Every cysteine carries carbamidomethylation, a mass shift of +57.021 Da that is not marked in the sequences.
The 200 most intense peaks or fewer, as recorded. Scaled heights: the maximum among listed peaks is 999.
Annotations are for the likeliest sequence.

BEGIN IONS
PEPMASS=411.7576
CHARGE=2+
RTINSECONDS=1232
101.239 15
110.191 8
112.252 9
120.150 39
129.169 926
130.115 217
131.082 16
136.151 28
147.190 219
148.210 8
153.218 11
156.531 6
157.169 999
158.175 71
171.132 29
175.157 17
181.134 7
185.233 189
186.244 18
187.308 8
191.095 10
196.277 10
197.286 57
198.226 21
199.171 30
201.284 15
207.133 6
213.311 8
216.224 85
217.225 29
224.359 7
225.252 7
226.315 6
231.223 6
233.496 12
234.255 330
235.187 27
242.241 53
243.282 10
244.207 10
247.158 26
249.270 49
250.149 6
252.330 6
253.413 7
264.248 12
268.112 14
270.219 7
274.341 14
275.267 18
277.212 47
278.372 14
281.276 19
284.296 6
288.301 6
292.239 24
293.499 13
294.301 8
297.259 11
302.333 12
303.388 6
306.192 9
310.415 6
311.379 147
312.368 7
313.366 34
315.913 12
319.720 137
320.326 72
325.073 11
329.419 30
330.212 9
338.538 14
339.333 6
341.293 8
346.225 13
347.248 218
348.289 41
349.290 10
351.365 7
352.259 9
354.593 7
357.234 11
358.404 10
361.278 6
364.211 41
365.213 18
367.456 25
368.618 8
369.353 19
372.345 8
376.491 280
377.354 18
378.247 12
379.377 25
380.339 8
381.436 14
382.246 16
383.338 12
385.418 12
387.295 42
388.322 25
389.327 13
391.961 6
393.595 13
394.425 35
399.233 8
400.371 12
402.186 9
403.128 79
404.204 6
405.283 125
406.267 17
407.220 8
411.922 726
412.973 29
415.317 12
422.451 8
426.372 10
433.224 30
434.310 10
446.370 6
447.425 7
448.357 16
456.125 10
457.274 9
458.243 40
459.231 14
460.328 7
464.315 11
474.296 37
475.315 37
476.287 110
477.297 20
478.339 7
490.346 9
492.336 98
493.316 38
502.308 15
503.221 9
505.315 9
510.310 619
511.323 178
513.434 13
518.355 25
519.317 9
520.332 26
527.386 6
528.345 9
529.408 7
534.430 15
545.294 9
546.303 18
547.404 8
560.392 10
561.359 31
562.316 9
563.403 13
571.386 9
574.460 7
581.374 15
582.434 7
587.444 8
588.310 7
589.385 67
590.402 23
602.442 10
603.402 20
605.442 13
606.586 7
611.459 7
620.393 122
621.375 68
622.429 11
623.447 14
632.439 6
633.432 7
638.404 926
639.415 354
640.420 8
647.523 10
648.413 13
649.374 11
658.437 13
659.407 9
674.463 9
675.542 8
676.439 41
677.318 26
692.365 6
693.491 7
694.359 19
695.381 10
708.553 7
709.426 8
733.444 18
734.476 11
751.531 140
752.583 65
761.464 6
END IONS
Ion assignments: b_4 476.287
What it could be:
#1 ALKYLSK, weak

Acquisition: Experimental condition: run type: standard. Fragmentation was done with HCD. No biological sample was used; the peptides were synthesised.